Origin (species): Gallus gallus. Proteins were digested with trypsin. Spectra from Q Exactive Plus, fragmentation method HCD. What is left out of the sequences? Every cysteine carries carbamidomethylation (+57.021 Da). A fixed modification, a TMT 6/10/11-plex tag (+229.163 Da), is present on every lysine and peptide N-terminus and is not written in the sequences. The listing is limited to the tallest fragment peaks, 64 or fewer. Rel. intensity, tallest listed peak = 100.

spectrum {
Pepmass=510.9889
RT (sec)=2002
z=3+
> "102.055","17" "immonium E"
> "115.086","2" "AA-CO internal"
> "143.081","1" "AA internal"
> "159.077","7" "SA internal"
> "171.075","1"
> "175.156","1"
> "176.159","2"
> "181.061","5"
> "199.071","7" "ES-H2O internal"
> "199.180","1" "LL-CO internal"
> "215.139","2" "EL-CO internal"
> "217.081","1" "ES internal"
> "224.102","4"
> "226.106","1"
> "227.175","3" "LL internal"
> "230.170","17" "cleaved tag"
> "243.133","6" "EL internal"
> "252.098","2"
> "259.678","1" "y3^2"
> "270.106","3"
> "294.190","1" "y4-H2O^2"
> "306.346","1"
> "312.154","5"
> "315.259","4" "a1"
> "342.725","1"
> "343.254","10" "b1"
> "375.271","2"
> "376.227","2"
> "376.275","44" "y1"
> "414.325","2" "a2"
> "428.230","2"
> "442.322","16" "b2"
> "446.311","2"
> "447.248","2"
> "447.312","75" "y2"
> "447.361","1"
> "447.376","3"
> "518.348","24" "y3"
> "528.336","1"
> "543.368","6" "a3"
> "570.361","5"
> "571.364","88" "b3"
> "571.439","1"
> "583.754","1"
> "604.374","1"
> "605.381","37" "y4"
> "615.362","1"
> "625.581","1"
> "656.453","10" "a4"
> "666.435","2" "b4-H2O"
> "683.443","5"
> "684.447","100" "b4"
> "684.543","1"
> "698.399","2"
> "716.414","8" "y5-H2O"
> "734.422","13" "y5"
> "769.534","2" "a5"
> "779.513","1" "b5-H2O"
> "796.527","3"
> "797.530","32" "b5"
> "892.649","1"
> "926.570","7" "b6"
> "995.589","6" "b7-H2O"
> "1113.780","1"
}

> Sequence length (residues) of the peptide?
Peptide length = 10 residues.

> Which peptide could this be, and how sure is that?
{"LVELLESAAK": "very high, 99%"}

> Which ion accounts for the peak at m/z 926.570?
m/z 926.570 = b6; the first 6 residues (LVELLE), charge 1+.

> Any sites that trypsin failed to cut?
Count: 0.

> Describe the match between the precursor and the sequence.
Error +0.9 ppm vs. calculated m/z 510.9884.

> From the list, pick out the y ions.
y1, y2, y3, y4 and y5.